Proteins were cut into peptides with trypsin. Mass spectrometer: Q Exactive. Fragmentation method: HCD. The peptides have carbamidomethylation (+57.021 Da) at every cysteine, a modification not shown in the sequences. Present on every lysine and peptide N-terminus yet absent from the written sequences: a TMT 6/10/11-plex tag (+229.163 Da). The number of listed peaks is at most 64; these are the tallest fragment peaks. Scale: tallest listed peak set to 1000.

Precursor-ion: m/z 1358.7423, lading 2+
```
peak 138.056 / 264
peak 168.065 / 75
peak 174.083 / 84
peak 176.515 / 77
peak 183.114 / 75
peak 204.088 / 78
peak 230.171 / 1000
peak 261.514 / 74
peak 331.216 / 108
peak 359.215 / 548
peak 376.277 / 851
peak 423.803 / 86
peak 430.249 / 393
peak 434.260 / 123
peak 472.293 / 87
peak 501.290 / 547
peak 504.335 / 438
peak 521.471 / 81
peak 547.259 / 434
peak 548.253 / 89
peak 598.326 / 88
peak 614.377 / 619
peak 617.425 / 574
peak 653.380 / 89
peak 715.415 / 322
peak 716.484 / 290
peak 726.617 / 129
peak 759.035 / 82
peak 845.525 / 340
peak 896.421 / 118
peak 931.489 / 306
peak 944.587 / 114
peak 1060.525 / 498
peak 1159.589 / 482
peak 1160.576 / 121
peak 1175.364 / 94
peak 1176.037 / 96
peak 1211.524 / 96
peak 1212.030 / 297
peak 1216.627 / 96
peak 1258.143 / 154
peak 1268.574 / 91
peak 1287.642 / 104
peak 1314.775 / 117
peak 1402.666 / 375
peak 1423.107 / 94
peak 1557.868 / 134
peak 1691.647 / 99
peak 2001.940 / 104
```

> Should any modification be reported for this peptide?
No, none to report.

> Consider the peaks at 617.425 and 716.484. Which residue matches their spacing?
The distance between the peaks is 99.059, which fits the residue mass of valine (V), 99.068.

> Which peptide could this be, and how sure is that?
  EAALTSEEVGADLEQVEVLQK, 0.99

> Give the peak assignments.
| m/z | ion |
|---|---|
| 230.17 | tag ion |
| 331.22 | a1 |
| 359.22 | b1 |
| 376.28 | y1 |
| 430.25 | b2 |
| 501.29 | b3 |
| 504.34 | y2 |
| 614.38 | b4 |
| 617.43 | y3 |
| 715.42 | b5 |
| 716.48 | y4 |
| 845.53 | y5 |
| 931.49 | b7 |
| 944.59 | y6 |
| 1060.53 | b8 |
| 1159.59 | b9 |
| 1216.63 | b10 |
| 1287.64 | b11 |
| 1314.78 | y9 |
| 1402.67 | b12 |
| 1557.87 | y12 |